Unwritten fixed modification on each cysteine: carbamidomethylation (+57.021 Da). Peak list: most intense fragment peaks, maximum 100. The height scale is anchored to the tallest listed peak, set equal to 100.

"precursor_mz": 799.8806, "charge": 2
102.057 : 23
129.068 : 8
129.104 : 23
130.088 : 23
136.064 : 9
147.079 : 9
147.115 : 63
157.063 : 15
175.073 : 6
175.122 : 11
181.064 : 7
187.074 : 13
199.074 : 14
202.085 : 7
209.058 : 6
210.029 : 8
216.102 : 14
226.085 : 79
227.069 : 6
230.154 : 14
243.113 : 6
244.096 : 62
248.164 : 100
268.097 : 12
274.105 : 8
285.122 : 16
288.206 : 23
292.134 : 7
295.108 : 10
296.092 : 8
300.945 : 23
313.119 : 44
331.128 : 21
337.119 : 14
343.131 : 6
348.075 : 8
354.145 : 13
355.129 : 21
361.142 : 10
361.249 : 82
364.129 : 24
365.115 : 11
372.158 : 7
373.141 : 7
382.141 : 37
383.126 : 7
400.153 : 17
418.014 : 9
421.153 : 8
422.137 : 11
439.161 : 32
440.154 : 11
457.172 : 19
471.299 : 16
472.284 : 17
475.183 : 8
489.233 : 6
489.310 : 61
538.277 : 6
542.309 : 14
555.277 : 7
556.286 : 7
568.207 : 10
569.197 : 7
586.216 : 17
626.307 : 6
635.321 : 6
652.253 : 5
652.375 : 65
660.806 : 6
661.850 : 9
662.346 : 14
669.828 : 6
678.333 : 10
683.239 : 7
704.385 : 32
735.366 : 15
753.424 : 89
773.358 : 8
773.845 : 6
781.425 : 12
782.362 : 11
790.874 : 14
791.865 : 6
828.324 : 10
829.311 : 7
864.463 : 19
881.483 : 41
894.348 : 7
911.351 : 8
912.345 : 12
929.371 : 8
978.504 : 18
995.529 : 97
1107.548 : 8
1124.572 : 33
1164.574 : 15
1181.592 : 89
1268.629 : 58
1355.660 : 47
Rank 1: ENSSGENQTYQLTK - high
Modified residues: none; Chemical formula: C65H103N19O28; Theoretical neutral mass: 1597.7220 Da; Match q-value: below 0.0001; Protein's organism: Carnobacterium divergens; Order not fixed by the main ion series: E1-N2
Fragment assignments: [(248.164, "y2"), (995.529, "y8"), (1181.592, "y10"), (753.424, "y6"), (361.249, "y3"), (226.085, "b2-H2O"), (652.375, "y5"), (147.115, "y1"), (244.096, "b2"), (489.310, "y4"), (1268.629, "y11"), (1355.660, "y12"), (313.119, "b3-H2O"), (881.483, "y7"), (1124.572, "y9"), (130.088, "y1-NH3"), (129.104, "y1-H2O"), (102.057, "a1"), (331.128, "b3"), (864.463, "y7-NH3"), (457.172, "b5-H2O"), (978.504, "y8-NH3"), (400.153, "b4-H2O"), (586.216, "b6-H2O"), (472.284, "y4-NH3"), (471.299, "y4-H2O"), (157.063, "internal-SS-H2O"), (1164.574, "y10-NH3"), (790.874, "parent-H2O 2+"), (230.154, "y2-H2O"), (216.102, "a2"), (354.145, "internal-ENQ-H2O"), (187.074, "internal-GE"), (828.324, "b8-H2O"), (361.142, "internal-SSGE"), (678.333, "y12 2+"), (147.079, "internal-SS-CO"), (929.371, "b9-H2O"), (274.105, "internal-SGE"), (475.183, "b5"), (1107.548, "y9-NH3"), (829.311, "b8-NH3"), (202.085, "internal-NS"), (372.158, "internal-ENQ"), (292.134, "internal-YQ"), (227.069, "b2-NH3"), (175.073, "internal-SS"), (243.113, "internal-NQ"), (626.307, "y11-NH3 2+")]

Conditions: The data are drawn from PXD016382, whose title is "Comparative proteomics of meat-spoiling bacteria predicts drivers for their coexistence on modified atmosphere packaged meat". Recorded for this sample: material: bacterial cells; medium: meat simulation medium; time: exponential growth phase. The proteins underwent trypsin digestion. The spectra come from Q Exactive HF-X, and fragmentation was by HCD.